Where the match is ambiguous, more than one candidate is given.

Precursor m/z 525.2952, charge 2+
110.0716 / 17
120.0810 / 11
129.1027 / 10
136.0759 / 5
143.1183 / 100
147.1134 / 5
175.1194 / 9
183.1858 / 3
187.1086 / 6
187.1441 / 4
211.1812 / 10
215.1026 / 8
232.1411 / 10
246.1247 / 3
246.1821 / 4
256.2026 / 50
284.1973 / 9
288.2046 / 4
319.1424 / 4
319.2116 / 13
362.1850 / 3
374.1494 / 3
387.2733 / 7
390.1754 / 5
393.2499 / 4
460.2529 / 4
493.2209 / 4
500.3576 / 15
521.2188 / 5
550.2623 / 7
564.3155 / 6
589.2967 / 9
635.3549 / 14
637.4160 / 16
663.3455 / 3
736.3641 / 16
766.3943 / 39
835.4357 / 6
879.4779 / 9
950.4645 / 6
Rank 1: (cam)-LIMAGNFVK, strong
Elemental formula: C48H80N12O12S
Monoisotopic mass: 1048.5739 Da
Precursor error: +1.8 ppm
Cleavages seen: 7 of 8
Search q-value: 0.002
Neutral mass: 1048.576 Da
Order not shown by the fragments: G5-N6
Peak assignments: 120.0810: Imm-F | 129.1027: y1-H2O | 143.1183: a1 | 147.1134: y1 | 246.1821: y2 | 256.2026: a2 | 284.1973: b2 | 319.1424: int. GNF | 374.1494: int. MAGN | 390.1754: int. AGNF | 393.2499: y3 | 564.3155: y5 | 635.3549: y6 | 766.3943: y7 | 879.4779: y8

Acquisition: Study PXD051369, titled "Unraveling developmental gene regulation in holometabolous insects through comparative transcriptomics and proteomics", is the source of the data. In terms of species, the sample is from Bombyx mori. The sample: material: whole animal; time: pupa, day 3 post-pupation; stage: pupa. Digested with trypsin. Instrument: Orbitrap Exploris 480, HCD.